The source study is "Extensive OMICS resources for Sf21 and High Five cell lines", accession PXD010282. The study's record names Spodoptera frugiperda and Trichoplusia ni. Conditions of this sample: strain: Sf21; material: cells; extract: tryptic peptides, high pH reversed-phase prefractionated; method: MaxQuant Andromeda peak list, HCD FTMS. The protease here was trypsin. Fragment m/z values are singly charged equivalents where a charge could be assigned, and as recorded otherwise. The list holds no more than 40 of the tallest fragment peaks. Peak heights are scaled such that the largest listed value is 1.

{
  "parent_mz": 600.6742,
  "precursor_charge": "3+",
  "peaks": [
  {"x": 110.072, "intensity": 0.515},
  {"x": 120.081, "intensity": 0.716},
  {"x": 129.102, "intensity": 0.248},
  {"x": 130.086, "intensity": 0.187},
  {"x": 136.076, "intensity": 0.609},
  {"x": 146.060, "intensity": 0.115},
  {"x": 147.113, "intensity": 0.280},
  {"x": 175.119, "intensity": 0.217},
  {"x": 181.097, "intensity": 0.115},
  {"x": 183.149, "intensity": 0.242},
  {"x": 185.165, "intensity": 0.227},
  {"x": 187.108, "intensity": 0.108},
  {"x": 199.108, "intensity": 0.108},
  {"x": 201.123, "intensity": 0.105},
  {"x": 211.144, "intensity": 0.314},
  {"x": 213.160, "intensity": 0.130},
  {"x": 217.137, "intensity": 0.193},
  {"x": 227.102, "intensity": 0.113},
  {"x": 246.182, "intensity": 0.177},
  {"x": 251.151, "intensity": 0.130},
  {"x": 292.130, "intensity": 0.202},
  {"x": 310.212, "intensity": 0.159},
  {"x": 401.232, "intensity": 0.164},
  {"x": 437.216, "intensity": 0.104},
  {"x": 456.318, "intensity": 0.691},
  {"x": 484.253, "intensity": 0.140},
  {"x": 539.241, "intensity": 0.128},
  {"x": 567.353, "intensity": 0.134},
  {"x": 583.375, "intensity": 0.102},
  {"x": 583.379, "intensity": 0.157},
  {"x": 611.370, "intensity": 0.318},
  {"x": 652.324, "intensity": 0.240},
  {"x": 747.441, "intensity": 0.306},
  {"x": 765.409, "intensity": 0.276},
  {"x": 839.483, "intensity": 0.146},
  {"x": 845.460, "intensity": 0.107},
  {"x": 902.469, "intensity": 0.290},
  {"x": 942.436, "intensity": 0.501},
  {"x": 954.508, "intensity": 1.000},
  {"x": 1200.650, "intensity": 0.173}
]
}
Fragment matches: 147.113: y1+ | 246.182: y2+ | 456.318: y4+ | 747.441: y6+ | 401.232: b3+ | 611.370: b5+ | 839.483: b7+ | 954.508: b8+ | 129.102: y1-H2O+ | 130.086: y1-NH3+ | 567.353: y5-NH3+ | 217.137: a2+ | 583.375: a5+ | 183.149: PI-CO internal | 185.165: LV-CO internal | 211.144: PI internal | 213.160: LV internal | 292.130: YQ internal | 310.212: PLV internal | 136.076: Y immonium
Candidate peptides:
* MIRPILDDVYQPLVK | 0.99
Modified residues: none | Formula: C83H138N20O22S | Calculated mass: 1799.0015 Da | Mass error: -0.4 ppm | Explained intensity: 57% | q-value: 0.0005